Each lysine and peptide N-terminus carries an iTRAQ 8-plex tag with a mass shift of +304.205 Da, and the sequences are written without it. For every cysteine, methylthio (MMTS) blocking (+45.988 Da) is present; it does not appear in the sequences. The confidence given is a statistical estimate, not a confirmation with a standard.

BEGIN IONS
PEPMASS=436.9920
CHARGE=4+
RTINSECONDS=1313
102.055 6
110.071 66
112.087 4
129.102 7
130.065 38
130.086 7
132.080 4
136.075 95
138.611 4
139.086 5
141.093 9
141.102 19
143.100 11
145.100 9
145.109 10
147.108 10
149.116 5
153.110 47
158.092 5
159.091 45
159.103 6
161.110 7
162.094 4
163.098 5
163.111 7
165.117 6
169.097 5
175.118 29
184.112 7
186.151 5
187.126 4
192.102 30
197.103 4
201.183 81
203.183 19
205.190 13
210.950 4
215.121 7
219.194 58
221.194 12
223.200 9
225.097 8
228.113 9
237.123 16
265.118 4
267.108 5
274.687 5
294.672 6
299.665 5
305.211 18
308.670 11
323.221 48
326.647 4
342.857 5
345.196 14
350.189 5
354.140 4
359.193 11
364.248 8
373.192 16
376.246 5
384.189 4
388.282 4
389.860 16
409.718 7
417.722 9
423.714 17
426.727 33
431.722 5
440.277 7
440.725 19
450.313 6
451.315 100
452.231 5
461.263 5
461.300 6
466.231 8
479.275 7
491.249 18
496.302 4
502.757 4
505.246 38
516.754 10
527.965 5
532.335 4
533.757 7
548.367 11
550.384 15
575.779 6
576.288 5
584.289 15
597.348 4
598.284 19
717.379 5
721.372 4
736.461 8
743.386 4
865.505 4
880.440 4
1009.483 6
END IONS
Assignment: YTSSHEWVK, fairly confident, 95%
Calculated mass: 1743.9405 Da
Precursor mass error: -0.9 ppm
Share of listed intensity explained: 33%
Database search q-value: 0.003
Order not fixed by the main ion series: Y1-S4
Peak annotations: 451.315 (y1) | 550.384 (y2) | 736.461 (y3) | 865.505 (y4) | 743.386 (b4) | 880.440 (b5) | 440.725 (b5²⁺) | 1009.483 (b6) | 505.246 (b6²⁺) | 598.284 (b7²⁺) | 431.722 (b5-H2O²⁺) | 440.277 (a1) | 354.140 (int(SHE)) | 102.055 (Imm-E) | 110.071 (Imm-H) | 136.075 (Imm-Y) | 159.091 (Imm-W) | 305.211 (tag ion)

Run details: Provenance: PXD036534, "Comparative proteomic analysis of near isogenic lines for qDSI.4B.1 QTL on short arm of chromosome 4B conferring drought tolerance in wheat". Biological source: Triticum aestivum. Recorded for this sample: strain: near-isogenic line pair qDSI.4B.1-8; material: flag leaf; time: 7 days after anthesis; fraction: 8. The proteins had been digested by trypsin. Instrument of acquisition: Q Exactive HF.